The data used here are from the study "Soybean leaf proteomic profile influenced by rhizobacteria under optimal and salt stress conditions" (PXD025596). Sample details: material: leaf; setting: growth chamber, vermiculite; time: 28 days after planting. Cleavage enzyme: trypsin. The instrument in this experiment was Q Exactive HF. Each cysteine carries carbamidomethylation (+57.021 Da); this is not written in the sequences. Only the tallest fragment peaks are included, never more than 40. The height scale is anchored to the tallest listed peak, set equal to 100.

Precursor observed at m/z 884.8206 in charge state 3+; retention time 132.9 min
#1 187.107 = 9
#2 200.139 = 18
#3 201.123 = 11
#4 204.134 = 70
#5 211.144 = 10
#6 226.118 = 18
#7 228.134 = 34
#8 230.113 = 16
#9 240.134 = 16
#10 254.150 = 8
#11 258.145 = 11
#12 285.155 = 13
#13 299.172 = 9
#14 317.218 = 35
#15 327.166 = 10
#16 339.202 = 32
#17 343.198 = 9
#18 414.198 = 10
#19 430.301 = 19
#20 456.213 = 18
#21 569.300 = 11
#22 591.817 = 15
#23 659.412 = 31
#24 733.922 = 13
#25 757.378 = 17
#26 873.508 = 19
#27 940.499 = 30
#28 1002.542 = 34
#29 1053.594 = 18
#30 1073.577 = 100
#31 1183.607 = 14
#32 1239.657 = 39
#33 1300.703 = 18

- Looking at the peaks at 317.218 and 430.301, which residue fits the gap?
  The gap is 113.083, which matches leucine or isoleucine (L/I), residue mass 113.084.

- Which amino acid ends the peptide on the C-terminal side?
  K = lysine.

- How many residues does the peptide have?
  25 residues in total.

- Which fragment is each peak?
  204.13  y2
317.22  y3
430.30  y4
659.41  y6
873.51  y8
1002.54  y9
1073.58  y10
1300.70  y12
258.15  b3
940.50  b9
1053.59  b10
591.82  b11++
1239.66  b12
187.11  y2-NH3
240.13  b3-H2O
339.20  b4-H2O
200.14  int(LN-CO)
201.12  int(VT)
226.12  int(PQ)
228.13  int(LN)
230.11  int(QT)
285.16  int(GLN)
299.17  int(NIA)
327.17  int(PQT)
343.20  int(TQL)
414.20  int(EGLN)

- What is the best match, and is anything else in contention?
  - AVSVKPQTEIEGLNIAEDVTQLIGK | 99%

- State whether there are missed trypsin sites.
  The peptide contains none.

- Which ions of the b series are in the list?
  b3, b9, b10, b11 and b12.